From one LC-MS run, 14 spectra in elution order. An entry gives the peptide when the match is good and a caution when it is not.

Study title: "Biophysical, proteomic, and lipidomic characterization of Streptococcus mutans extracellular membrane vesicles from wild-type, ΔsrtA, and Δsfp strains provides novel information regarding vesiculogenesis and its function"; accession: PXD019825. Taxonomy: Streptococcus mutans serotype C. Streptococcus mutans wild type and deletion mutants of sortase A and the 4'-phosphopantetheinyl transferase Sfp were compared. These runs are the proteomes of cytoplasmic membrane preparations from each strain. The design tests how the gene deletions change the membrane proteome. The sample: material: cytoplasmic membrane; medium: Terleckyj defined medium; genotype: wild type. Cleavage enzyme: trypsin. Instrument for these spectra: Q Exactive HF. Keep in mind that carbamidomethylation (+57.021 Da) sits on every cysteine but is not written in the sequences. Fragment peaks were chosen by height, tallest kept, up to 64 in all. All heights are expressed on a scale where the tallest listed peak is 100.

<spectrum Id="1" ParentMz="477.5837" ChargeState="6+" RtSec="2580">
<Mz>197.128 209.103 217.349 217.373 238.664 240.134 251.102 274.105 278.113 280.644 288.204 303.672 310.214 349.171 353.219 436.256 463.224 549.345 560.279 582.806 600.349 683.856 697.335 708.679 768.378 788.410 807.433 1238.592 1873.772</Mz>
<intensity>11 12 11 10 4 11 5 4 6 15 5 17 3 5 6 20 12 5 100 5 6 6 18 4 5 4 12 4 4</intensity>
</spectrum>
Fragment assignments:
ion	m/z
y4	463.22
y5	560.28
y5++	280.64
y6	697.34
y6++	349.17
y7	768.38
y11	1238.59
y12++	683.86
b2-NH3	240.13
b4-NH3	436.26
b5-NH3	549.35
internal PV	197.13
internal AH	209.10
internal TGD	274.11
internal YN	278.11
internal PVL	310.21
Interpretation: QKPVLATGDYNVAHKEIDLAHPSSNR
Confidence: 60%

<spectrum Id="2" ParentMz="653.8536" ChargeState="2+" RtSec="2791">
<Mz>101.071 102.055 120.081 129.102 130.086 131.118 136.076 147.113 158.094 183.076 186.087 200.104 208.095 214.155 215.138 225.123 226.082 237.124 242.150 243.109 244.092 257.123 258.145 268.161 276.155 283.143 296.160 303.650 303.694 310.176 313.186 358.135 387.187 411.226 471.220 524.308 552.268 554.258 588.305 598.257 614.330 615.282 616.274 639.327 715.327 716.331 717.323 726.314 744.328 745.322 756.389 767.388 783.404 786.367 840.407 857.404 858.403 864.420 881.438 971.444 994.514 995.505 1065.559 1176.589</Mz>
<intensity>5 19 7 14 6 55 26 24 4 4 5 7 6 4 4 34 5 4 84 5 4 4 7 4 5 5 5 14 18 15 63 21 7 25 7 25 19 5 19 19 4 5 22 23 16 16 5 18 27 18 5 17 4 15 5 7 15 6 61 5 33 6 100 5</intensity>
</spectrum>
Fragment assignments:
ion	m/z
y1	147.11
y2	310.18
y3	411.23
y4	524.31
y5	639.33
y6	767.39
y7	881.44
y8	994.51
y9	1065.56
b2	242.15
b3	313.19
b7	783.40
y1-H2O	129.10
y1-NH3	130.09
y7-NH3	864.42
y10-NH3	1176.59
y10-H2O++	588.31
b2-NH3	225.12
b3-NH3	296.16
a2	214.16
internal QA	200.10
internal LT	215.14
internal NQ	243.11
internal QD	244.09
internal NQD	358.14
internal INQD	471.22
imm Q	101.07
imm Y	136.08
Interpretation: IQAINQDLTYK
Confidence: 99%
Elemental formula: C58H95N15O19
Precursor mass error: -0.2 ppm
Cleavages seen: 9 of 10
Protein's organism: Streptococcus mutans
Apparently also in the isolation window: EASRGDQLENAAYFEEK, charge 3, m/z 652.97; its peaks: y2 276.16, y4 552.27, y5 715.33, b7 744.33, y6 786.37, y7 857.40, y8 971.44

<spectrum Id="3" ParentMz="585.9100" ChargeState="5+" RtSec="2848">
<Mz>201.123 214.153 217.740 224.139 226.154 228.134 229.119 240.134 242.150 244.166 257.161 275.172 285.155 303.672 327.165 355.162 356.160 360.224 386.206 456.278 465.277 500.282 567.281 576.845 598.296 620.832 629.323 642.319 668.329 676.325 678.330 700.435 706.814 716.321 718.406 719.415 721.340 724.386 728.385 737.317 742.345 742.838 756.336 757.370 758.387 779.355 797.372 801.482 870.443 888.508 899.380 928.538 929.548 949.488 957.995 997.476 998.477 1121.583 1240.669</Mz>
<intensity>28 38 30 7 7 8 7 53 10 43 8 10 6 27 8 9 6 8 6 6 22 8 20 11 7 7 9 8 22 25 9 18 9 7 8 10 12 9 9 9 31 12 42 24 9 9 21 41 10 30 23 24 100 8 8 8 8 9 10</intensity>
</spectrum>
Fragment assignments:
ion	m/z
y3	360.22
y6	700.44
y7	801.48
y8	888.51
y11	1240.67
y11++	620.83
b3	285.16
y4-NH3	456.28
b4-NH3	355.16
b7-NH3	668.33
a3	257.16
Interpretation: GNISGQKVEVSSEEKLTNHSTINLNVK
Confidence: 60%

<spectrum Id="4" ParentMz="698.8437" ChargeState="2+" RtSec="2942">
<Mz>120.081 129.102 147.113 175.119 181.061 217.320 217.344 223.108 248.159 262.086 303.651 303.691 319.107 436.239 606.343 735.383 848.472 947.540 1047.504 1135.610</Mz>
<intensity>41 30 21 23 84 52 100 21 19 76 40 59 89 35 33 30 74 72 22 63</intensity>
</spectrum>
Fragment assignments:
ion	m/z
y1	147.11
y2	248.16
y4	436.24
y6	606.34
y7	735.38
y8	848.47
y9	947.54
y11	1135.61
b2	262.09
b3	319.11
y1-H2O	129.10
Interpretation: NM[Oxidation]GMVIEGISTTK
Confidence: 99%
Elemental formula: C57H101N15O21S2
Precursor mass error: -0.7 ppm
Cleavages seen: 9 of 12
Protein's organism: Streptococcus mutans

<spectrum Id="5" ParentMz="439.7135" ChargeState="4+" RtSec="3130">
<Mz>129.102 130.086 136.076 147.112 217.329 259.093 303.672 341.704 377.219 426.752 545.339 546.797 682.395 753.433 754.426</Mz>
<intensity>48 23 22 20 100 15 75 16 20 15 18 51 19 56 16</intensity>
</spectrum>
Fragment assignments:
ion	m/z
y1	147.11
y4	545.34
y5	682.40
y5++	341.70
y6	753.43
y6++	377.22
y7++	426.75
y1-H2O	129.10
y1-NH3	130.09
y9-H2O++	546.80
internal EE	259.09
Interpretation: MNDDGIEEVAHRIEK
Confidence: 90%
Elemental formula: C72H118N22O27S
Precursor mass error: -0.5 ppm
Cleavages seen: 5 of 14
Protein's organism: Streptococcus mutans

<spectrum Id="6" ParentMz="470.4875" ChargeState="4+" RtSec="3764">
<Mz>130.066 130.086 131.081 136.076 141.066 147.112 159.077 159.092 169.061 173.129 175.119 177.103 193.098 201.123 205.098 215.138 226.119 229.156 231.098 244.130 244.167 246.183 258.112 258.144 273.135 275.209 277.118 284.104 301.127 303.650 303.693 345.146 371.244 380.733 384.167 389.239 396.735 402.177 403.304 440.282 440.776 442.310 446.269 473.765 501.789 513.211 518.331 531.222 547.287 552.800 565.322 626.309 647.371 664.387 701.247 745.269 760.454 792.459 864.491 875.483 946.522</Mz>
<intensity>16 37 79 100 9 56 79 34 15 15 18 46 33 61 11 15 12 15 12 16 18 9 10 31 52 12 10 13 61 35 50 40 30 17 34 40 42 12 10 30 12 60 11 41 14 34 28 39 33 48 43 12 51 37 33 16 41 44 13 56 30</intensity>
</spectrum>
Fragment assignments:
ion	m/z
y1	147.11
y2	275.21
y3	403.30
y4	518.33
y5	647.37
y6	760.45
y6++	380.73
y7	875.48
y8	946.52
y8++	473.77
y10++	552.80
b2	301.13
b3	402.18
b4	531.22
y1-NH3	130.09
b2-NH3	284.10
b3-H2O	384.17
b4-H2O	513.21
a2	273.14
imm W	159.09
Interpretation: NWTEIMSAADIEDKKK
Confidence: 99%
Elemental formula: C81H131N21O28S
Precursor mass error: +0.8 ppm
Cleavages seen: 12 of 15
Protein's organism: Streptococcus mutans

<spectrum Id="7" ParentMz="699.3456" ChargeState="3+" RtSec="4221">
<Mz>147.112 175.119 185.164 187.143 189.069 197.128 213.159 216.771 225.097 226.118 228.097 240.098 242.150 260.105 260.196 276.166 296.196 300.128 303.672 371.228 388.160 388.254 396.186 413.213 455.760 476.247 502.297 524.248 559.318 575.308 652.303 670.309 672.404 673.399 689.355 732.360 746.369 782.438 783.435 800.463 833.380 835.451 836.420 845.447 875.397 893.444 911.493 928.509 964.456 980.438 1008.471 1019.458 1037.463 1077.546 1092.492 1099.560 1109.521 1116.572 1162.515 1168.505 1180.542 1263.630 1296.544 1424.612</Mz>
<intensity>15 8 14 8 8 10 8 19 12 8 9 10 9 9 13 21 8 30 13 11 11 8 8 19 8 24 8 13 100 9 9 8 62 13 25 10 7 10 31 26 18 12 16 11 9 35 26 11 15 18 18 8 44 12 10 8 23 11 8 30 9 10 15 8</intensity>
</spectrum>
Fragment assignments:
ion	m/z
y1	147.11
y2	260.20
y3	388.25
y4	502.30
y5	559.32
y6	672.40
y7	800.46
y8	928.51
y10	1116.57
y11	1263.63
b7	670.31
b8	833.38
b9	980.44
b10	1037.46
b11	1168.51
b12	1296.54
b13	1424.61
y3-NH3	371.23
y7-NH3	783.44
y8-NH3	911.49
y10-NH3	1099.56
b3-H2O	228.10
b7-H2O	652.30
b10-H2O	1019.46
internal GM	189.07
internal SH	225.10
internal QI	242.15
internal MQ	260.11
internal GNQ	300.13
internal SHY	388.16
internal QIGN	413.21
Interpretation: GSTSLSHYFGMQQIGNQIK
Confidence: 99%
Elemental formula: C91H142N26O29S
Precursor mass error: -0.3 ppm
Cleavages seen: 12 of 18

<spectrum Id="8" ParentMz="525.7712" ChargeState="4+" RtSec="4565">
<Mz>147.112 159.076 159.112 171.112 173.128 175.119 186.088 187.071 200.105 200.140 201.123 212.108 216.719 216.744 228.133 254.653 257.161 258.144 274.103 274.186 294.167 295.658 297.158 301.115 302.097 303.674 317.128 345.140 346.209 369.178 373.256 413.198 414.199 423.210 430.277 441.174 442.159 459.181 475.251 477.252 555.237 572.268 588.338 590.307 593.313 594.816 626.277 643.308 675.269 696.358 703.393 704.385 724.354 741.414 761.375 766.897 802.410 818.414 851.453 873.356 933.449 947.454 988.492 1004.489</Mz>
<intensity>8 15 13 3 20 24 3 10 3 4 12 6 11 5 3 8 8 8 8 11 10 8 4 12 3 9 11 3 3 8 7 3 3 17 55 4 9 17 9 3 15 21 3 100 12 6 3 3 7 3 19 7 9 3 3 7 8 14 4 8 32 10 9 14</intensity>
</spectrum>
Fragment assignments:
ion	m/z
y1	147.11
y3	346.21
y4	477.25
y6	704.39
y7	851.45
y8	988.49
b2	294.17
b3	423.21
b3++	212.11
b5	593.31
b5++	297.16
b6	724.35
y2-H2O	257.16
y2-NH3	258.14
a6	696.36
Interpretation: RHEIGMIFQHFNLMAQK
Confidence: 90%
Elemental formula: C94H146N28O23S2
Precursor mass error: -0.0 ppm
Cleavages seen: 10 of 16
Protein's organism: Streptococcus mutans
Apparently also in the isolation window: SADANIADDICGVVR, charge 3, m/z 525.92; its peaks: b2 159.08, y1 175.12, b3 274.10, y2 274.19, b4 345.14, y3 373.26, y4 430.28, b5 459.18, b6 572.27, y5 590.31, b7 643.31, y6 703.39, y7 818.41, b9 873.36, y8 933.45

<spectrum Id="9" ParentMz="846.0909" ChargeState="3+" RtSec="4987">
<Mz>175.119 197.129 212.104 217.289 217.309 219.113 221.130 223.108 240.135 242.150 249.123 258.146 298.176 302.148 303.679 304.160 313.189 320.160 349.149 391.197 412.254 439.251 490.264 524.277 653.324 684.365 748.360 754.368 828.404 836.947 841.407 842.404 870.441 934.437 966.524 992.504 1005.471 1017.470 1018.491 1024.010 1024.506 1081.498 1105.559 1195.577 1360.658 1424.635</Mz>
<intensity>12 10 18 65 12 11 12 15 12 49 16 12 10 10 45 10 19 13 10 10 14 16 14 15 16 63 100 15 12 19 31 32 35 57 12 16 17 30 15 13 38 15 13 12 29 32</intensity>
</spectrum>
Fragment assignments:
ion	m/z
y1	175.12
y2	304.16
y6	748.36
y7	934.44
y8	1081.50
y11	1424.64
y17++	1024.01
b3	242.15
b5	490.26
y6-CH4SO	684.37
y7-CH4SO	870.44
y11-CH4SO	1360.66
internal AFT-H2O	302.15
internal AFT	320.16
internal PSKV	412.25
internal PNPSK	524.28
Interpretation: AVAFTPNPSKVTELM[Oxidation]WPM[Oxidation]TVER
Confidence: 90%
Elemental formula: C113H178N28O34S2
Precursor mass error: +0.3 ppm
Cleavages seen: 8 of 21
Protein's organism: Streptococcus mutans

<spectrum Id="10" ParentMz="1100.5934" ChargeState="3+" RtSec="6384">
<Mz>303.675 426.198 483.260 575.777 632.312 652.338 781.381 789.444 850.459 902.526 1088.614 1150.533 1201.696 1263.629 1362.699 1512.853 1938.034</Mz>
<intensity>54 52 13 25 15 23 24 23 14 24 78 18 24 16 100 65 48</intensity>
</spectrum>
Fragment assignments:
ion	m/z
y8	789.44
y9	902.53
y10	1088.61
y11	1201.70
y14	1512.85
y18	1938.03
b6	652.34
b7	781.38
b11	1150.53
b11++	575.78
b12	1263.63
b12++	632.31
b13	1362.70
internal PVND	426.20
Interpretation: SKDHAIEPSANLVPVNDPTLLWINSGVATLK
Confidence: 90%
Elemental formula: C148H239N39O46
Precursor mass error: +0.7 ppm
Cleavages seen: 10 of 30
Protein's organism: Streptococcus mutans

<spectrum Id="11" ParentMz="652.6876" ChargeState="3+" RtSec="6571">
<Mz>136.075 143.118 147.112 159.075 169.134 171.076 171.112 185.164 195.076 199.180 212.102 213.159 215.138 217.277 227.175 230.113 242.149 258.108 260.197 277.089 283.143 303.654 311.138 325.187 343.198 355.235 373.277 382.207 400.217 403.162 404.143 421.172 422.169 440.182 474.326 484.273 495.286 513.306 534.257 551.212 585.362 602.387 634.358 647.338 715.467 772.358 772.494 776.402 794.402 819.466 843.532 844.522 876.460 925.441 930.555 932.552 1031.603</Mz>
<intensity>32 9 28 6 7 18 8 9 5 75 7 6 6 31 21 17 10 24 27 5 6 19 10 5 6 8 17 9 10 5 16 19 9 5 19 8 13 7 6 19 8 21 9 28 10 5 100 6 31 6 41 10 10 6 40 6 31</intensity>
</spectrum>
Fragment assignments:
ion	m/z
y1	147.11
y2	260.20
y3	373.28
y4	474.33
y5	602.39
y6	715.47
y7	772.49
y8	843.53
y9	930.56
y10	1031.60
b2	227.18
b3	355.24
b4	484.27
b5	647.34
b6	794.40
b7	925.44
y5-NH3	585.36
b6-H2O	776.40
a2	199.18
internal GL-CO	143.12
internal SA	159.08
internal GL	171.11
internal QT-H2O	212.10
internal TI	215.14
internal QT	230.11
internal IQ	242.15
internal QE	258.11
internal YF-CO	283.14
internal YF	311.14
internal LQT-H2O	325.19
internal LQT	343.20
internal GLQT	400.22
internal QEY-H2O	403.16
internal QEY	421.17
internal EYF-H2O	422.17
internal EYF	440.18
internal IQEY	534.26
imm Y	136.08
Interpretation: LIQEYFMTSAGLQTIIK
Confidence: 99%
Elemental formula: C90H146N20O26S
Precursor mass error: -1.4 ppm
Cleavages seen: 15 of 16
Protein's organism: Streptococcus mutans

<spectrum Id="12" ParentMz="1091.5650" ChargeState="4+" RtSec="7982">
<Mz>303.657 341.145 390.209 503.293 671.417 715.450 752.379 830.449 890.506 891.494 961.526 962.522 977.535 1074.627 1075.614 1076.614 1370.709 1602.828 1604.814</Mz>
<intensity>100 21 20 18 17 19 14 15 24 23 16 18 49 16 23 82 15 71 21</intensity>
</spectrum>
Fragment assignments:
ion	m/z
y3	390.21
y4	503.29
y6	715.45
y8	977.54
y9	1076.61
y14	1602.83
internal EPN	341.15
Interpretation: ANVKLFDQTGKEAGEVTLNDAIFGIEPNESVVFDVIISQR
Confidence: 60%

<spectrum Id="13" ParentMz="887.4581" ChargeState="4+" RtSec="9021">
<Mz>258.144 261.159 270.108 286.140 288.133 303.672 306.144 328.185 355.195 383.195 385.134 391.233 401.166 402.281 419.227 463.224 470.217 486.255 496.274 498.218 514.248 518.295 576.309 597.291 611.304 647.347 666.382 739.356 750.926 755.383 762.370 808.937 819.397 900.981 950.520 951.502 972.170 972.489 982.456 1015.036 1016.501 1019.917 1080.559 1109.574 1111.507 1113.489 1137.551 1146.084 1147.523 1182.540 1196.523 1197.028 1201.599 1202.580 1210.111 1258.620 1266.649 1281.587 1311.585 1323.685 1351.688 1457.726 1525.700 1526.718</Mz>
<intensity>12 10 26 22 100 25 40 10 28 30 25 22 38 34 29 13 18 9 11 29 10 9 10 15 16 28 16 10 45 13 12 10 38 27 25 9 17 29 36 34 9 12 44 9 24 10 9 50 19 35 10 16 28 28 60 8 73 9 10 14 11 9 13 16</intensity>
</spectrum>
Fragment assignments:
ion	m/z
y3	402.28
y14++	750.93
y17++	900.98
y18++	950.52
y19++	1015.04
y20++	1080.56
y21++	1146.08
y22++	1210.11
y23++	1266.65
y25++	1351.69
y27++	1457.73
y27+++	972.17
b3	306.14
b4	419.23
b5	518.30
y21-NH3++	1137.55
y22-NH3++	1201.60
b3-H2O	288.13
a4	391.23
internal FI	261.16
internal PDG	270.11
internal DGI	286.14
internal IVD	328.19
internal PDGI	383.20
internal DPDG	385.13
internal PDGII	496.27
Interpretation: GTFIVDPDGIIQMMEVNADGIGRDASTLIDKVR
Confidence: 90%
Elemental formula: C152H252N42O51S2
Precursor mass error: +4.9 ppm
Cleavages seen: 14 of 32
Protein's organism: Streptococcus mutans

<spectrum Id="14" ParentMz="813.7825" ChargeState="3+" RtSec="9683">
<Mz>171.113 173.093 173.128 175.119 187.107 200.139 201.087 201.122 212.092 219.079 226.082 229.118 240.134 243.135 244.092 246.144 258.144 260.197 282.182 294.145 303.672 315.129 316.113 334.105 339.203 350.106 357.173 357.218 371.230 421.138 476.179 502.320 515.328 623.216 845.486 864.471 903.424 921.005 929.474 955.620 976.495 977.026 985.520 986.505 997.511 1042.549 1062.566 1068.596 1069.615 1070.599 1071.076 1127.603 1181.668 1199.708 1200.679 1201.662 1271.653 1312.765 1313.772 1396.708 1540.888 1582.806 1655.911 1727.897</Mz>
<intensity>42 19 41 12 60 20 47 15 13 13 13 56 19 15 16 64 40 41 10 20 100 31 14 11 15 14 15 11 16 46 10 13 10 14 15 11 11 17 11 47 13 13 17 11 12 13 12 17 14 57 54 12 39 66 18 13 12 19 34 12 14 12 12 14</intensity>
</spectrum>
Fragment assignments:
ion	m/z
y2	260.20
y4	502.32
y8	955.62
y10	1199.71
y11	1312.77
y13	1540.89
y14	1655.91
y16++	921.01
y17++	985.52
y19++	1070.60
b2	187.11
b4	357.22
y3-H2O	371.23
y10-H2O	1181.67
y17-NH3++	977.03
b3-H2O	282.18
b4-H2O	339.20
internal SIG-H2O	240.13
internal SIG	258.14
internal ENA	315.13
internal LEN	357.17
Interpretation: VSIGLENADDLIEDLRLALEKI
Confidence: 99%
Elemental formula: C107H183N27O37
Precursor mass error: -0.5 ppm
Cleavages seen: 12 of 21
Protein's organism: Streptococcus mutans